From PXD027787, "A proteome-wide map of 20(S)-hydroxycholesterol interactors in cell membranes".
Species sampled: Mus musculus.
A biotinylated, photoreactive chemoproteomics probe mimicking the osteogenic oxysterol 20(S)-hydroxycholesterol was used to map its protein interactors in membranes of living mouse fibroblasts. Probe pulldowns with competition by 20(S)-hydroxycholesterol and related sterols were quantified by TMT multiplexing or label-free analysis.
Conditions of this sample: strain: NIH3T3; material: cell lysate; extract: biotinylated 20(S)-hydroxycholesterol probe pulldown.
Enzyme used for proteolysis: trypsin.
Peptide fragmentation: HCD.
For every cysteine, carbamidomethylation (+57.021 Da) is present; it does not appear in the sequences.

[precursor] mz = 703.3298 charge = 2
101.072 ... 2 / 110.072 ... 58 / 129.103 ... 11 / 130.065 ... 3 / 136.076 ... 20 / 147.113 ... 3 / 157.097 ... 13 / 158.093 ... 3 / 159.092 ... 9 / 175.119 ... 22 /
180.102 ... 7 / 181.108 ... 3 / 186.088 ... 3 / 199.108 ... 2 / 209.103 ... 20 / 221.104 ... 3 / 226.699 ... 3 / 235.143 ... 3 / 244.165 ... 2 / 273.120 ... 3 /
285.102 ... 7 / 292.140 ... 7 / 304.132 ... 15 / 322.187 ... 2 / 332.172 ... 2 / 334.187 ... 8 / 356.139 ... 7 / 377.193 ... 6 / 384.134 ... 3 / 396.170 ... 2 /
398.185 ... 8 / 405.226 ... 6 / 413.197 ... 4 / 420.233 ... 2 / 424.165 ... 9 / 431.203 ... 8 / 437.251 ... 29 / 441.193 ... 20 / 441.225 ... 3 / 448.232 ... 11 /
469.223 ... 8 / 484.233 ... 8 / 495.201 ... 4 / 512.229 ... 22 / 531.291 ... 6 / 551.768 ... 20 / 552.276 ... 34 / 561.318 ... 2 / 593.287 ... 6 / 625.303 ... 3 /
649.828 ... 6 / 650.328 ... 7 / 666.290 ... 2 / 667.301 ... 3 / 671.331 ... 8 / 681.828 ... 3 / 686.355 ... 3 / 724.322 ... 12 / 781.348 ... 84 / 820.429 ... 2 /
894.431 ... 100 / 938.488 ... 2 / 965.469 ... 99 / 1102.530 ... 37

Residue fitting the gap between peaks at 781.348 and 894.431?
Observed 113.083, residue mass 113.084, matched to leucine or isoleucine (L/I).

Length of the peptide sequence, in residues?
The peptide has 12 residues.

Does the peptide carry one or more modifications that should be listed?
Yes, the peptide is modified: carbamylation on the N-terminus and oxidation on M2.

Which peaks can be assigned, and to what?
y1 +R = 175.12, y3 +YV = 437.25, y4 +D = 552.28, y5 +D = 667.30, y6 +G = 724.32, y7 +G = 781.35, y8 +I = 894.43, y9 +A = 965.47, y10 +H = 1102.53, y10(2+) = 551.77, b1 +[Carbamyl]-L = 157.10, b2 +M[Oxidation] = 304.13, b3 +H = 441.19, b4 +A = 512.23, y1-17 = 158.09, b3-64 = 377.19, b4-64 = 448.23, b5-64 = 561.32, a1 = 129.10, a3 = 413.20, a4 = 484.23, precursor-64(2+) = 671.33, internal HA-28 = 181.11, internal HA = 209.10, internal M[Oxidation]H = 285.10, internal HAI = 322.19, internal M[Oxidation]HA = 356.14, internal M[Oxidation]HAI = 469.22, imm(H) = 110.07, imm(Y) = 136.08

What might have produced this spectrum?
1. [Carbamyl]-LM[Oxidation]HAIGGDDYVR: 0.90

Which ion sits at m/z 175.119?
m/z 175.119 corresponds to y1, i.e. the last residue (R), charge 1+.

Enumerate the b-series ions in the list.
b1, b2, b3 and b4.

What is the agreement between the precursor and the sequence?
theoretical_mz=703.3301; error=-0.4 ppm.